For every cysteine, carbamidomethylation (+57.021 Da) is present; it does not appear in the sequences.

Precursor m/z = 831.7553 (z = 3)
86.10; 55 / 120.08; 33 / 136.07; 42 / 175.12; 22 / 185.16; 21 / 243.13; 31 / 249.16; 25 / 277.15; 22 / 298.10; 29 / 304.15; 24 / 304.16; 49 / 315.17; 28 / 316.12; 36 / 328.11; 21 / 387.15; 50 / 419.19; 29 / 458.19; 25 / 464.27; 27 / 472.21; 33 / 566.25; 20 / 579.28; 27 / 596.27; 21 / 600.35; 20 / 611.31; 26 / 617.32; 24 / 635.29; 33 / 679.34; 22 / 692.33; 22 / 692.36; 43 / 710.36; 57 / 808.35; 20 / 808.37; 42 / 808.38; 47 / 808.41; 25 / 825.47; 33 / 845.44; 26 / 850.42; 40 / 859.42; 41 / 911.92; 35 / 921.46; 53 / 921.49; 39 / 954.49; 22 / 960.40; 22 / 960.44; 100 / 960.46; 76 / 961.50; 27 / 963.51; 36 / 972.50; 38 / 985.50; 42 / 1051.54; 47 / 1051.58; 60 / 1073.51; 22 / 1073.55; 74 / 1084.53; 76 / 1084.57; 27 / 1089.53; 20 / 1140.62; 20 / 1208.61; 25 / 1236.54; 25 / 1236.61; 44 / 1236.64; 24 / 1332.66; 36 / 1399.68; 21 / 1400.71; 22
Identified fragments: 175.12 is y1 | 304.16 is y2 | 419.19 is y3 | 566.25 is y4 | 679.34 is y5 | 808.38 is y6 | 921.46 is y7 | 1084.53 is y8 | 710.36 is b6 | 961.50 is b9 | 692.36 is b6-H2O | 579.28 is b11-H2O++ | 86.10 is L/I immonium | 120.08 is F immonium
Ranking:
1. VIHCTVPPGVDSFYLEIFDER (prob. 90%)
Mods: only the fixed ones; Chemical formula: C114H169N27O34S; Calculated mass: 2492.2046 Da; Intensity explained: 25%; Cleavages seen: 10 of 20; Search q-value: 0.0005; Neutral mass: 2492.244 Da

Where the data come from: Organism of origin: Homo sapiens. The protein sample was treated with trypsin for digestion. The measurements were made on TripleTOF 5600.